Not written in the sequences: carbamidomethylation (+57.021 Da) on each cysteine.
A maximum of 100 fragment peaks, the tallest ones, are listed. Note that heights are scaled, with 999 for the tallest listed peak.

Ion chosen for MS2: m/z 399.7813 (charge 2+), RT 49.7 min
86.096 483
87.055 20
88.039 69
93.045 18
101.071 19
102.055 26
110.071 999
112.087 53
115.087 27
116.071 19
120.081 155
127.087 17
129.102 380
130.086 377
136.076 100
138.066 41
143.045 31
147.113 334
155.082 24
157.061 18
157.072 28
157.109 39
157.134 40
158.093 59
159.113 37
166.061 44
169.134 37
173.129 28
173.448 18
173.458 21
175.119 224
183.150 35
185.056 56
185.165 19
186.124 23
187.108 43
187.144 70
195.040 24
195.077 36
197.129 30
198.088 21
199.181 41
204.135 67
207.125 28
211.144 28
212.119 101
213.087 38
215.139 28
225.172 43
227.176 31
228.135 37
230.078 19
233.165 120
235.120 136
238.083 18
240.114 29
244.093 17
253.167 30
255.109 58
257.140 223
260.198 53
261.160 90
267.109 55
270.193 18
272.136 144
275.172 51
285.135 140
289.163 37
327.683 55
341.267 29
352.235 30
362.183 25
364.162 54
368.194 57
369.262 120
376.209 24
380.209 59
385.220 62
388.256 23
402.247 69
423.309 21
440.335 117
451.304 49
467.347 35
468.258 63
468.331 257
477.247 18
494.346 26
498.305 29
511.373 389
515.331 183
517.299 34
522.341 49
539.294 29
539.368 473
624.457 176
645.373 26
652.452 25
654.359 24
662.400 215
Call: RIVVAIK, probability 0.99
Modifications: none
Precursor mass error: -0.8 ppm
Share of listed intensity explained: 40%
Bonds covered: 5 of 6
Species: Fusobacterium nucleatum
Precursor neutral mass: 797.548 Da
Residues the ladder does not order: R1-I2
Fragment ions:
86.096	imm L/I
112.087	imm R-NH3
129.102	y1-H2O+
130.086	y1-NH3+
147.113	y1+
253.167	b2-NH3+
260.198	y2+
270.193	b2+
341.267	a3+
352.235	b3-NH3+
369.262	b3+
440.335	a4+
451.304	b4-NH3+
468.331	b4+
511.373	a5+
522.341	b5-NH3+
539.368	b5+
624.457	a6+
652.452	b6+

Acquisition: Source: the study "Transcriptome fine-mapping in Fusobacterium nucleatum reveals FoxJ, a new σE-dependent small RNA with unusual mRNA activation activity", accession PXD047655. Sampled organism(s): Fusobacterium nucleatum subsp. nucleatum ATCC 23726. Experimental condition: strain: ATCC 23726; material: cells; genome: NZ_CP028109.1. Proteolysis: trypsin. MS/MS on Orbitrap Fusion, fragmentation by HCD.